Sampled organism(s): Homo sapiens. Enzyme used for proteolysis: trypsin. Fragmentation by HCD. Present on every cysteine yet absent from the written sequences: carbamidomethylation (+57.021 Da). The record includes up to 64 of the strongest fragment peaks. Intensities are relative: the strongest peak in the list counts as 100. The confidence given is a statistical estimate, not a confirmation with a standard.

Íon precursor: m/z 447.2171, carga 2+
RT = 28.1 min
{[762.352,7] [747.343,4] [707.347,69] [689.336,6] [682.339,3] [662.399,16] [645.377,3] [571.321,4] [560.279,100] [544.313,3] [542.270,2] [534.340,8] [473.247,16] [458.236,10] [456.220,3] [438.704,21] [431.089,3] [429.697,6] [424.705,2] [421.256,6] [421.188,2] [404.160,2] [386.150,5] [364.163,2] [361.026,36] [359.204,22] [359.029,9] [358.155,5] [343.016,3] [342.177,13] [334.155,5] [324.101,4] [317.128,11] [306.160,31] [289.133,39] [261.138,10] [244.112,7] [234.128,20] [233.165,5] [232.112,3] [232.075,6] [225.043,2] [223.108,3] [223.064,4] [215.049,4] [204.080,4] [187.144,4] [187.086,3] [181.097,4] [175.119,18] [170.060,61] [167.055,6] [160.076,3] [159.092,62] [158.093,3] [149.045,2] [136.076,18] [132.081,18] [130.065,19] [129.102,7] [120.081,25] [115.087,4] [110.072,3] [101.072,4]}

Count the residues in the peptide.
7 amino acid residues.

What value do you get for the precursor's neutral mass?
Neutral mass = 2 × (m/z − 1.00728) = 892.420 Da.

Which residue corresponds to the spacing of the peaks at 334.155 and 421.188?
Delta = 87.033; match: serine (S) (residue mass 87.032).

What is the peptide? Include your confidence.
WFSNPSR
Reliability: 99%
Could also be: none

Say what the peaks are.
Imm-F 120.08, y1-NH3 158.09, Imm-W 159.09, y1 175.12, a2 306.16, b2 334.16, y3-NH3 342.18, y3 359.20, b3 421.19, p-NH3(2+) 438.70, y4-NH3 456.22, y4 473.25, y5-H2O 542.27, y5 560.28, y6-H2O 689.34, y6 707.35

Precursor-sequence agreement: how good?
The calculated value is m/z 447.2169, and the resulting error is +0.6 ppm.

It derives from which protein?
Eukaryotic translation initiation factor 4E transporter (EIF4ENIF1, Q9NRA8), residues 340 to 346.

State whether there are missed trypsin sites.
No missed sites.

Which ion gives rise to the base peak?
m/z 560.279 is assigned as y5, that is, the last 5 residues (SNPSR), charge 1+.